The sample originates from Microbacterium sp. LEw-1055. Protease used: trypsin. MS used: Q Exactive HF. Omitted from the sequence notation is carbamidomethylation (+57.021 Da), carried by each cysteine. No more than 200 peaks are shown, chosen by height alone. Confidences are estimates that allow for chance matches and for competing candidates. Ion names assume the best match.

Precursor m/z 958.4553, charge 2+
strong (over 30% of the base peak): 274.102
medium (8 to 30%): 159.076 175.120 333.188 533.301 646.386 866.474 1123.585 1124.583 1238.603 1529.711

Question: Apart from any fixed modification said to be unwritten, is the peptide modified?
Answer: No modification to report.

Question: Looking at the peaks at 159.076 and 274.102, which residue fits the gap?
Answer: Observed 115.026, residue mass 115.027, matched to aspartate (D).

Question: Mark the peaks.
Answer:
175.120 y1 +R
333.188 y3 +TG
533.301 y5 +SI
646.386 y6 +L
866.474 y8 +GY
1123.585 y10 +QE
1238.603 y11 +D
1529.711 y14 +GSF
159.076 b2 +TG
274.102 b3 +D
1124.583 y10 isotope

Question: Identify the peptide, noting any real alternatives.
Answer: TGDLGSFDQEGYLSITGR
Chance of being right: 0.99